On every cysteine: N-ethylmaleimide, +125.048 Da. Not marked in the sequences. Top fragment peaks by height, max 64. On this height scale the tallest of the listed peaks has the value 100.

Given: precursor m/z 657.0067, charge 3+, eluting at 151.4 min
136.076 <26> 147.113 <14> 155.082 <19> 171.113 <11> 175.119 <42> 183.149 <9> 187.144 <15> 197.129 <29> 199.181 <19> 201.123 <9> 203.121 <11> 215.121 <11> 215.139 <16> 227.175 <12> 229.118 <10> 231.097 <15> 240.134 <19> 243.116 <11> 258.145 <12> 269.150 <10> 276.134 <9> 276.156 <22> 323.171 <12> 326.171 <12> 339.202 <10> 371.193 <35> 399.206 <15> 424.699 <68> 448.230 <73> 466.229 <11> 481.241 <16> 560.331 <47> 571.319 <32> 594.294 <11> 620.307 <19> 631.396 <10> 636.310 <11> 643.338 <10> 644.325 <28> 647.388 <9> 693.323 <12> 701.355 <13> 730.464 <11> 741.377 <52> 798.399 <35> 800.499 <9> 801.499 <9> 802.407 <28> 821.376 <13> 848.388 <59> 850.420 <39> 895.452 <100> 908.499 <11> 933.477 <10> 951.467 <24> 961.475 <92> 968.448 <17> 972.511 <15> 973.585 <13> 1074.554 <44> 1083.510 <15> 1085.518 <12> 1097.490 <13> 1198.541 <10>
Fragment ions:
147.113: y1
276.156: y2
644.325: y6
741.377: y7
371.193: y7²⁺
798.399: y8
895.452: y9
448.230: y9²⁺
197.129: b2
848.388: b8
424.699: b8²⁺
961.475: b9
481.241: b9²⁺
1074.554: b10
258.145: y2-H2O
933.477: a9
155.082: PG internal
171.113: AV internal
199.181: LL-CO internal
201.123: DL-CO internal
227.175: LL internal
229.118: DL internal
466.229: PPGVD internal
Matches:
#1 [Delta:H(2)C(2)]-LGNAVDHDLLPGPPGVDEK (50%)
Measured neutral mass: 1967.998 Da

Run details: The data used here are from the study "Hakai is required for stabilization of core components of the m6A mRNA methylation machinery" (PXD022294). The sample was obtained from Drosophila melanogaster. Experimental condition: strain: S2R+; material: cells; genotype: control knockdown (lacZ dsRNA). enzyme=trypsin. Fragmentation was carried out by HCD, with Q Exactive Plus as the instrument.